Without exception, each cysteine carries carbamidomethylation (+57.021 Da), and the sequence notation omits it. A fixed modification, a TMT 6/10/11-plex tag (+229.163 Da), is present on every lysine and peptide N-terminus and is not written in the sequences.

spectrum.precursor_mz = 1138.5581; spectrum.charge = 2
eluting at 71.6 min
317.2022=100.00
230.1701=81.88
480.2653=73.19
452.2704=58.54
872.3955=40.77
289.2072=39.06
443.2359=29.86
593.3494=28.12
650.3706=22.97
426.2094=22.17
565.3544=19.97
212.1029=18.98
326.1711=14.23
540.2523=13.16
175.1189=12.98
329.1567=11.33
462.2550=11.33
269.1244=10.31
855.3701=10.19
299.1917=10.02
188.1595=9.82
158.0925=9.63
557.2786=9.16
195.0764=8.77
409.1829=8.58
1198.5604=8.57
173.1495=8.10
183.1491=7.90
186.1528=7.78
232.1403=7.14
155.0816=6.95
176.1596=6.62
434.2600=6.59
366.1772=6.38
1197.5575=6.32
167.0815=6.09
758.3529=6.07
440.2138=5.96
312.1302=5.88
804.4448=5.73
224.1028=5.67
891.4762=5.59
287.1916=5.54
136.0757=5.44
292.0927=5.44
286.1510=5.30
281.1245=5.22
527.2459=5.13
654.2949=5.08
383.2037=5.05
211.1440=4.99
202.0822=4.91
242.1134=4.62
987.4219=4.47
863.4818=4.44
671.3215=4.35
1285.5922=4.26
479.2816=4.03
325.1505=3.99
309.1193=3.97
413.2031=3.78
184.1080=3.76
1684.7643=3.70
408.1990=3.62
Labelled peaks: 175.12 y1 | 232.14 y2 | 443.24 y4 | 557.28 y5 | 671.32 y6 | 758.35 y7 | 872.40 y8 | 987.42 y9 | 1197.56 y11 | 317.20 b1 | 480.27 b2 | 593.35 b3 | 650.37 b4 | 804.44 b6 | 891.48 b7 | 158.09 y1-NH3 | 329.16 y3-NH3 | 426.21 y4-NH3 | 540.25 y5-NH3 | 654.29 y6-NH3 | 855.37 y8-NH3 | 462.26 b2-H2O | 289.21 a1 | 452.27 a2 | 565.35 a3 | 863.48 a7 | 155.08 int. GP | 183.15 int. PL-CO | 184.11 int. NP-CO | 202.08 int. NS | 211.14 int. PL | 212.10 int. NP | 224.10 int. PGS-H2O | 242.11 int. PGS | 269.12 int. PNG | 326.17 int. PLD | 413.20 int. SPLD | 440.21 int. PLDN | 527.25 int. PLDNS | 136.08 immonium Y | 230.17 cleaved tag | 1198.56 y11 isotope
Match: SYLGPGSTSPLDNSNNPNGR 99%
Theoretical neutral mass: 2275.1032 Da; Error: -0.7 ppm; Bond coverage: 15 of 19; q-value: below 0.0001; Protein match: Sodium-dependent neutral amino acid transporter SLC6A17 (Slc6a17, Q8BJI1); Residues: 693-712; Precursor neutral mass: 2275.102 Da; Order taken from the database: P5-G6, T8-S9, P10-L11, P17-N18

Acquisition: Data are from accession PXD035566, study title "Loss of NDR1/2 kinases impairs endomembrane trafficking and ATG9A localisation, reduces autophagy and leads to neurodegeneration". Sample organism: Mus musculus. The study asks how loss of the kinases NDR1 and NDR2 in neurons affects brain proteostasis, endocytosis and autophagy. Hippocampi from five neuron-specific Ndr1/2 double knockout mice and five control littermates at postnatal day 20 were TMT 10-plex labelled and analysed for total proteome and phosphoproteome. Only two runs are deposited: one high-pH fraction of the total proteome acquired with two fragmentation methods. Experimental condition: strain: C57BL/6J background; material: hippocampus; time: postnatal day 20; extract: total proteome (phospho-enrichment flow-through), high-pH reversed-phase fraction; tmt mix: 5 control and 5 Ndr1/2 double knockout hippocampi; fraction: high-pH fraction 4. Enzymatic digestion was performed using trypsin. Measured on Orbitrap Eclipse (HCD).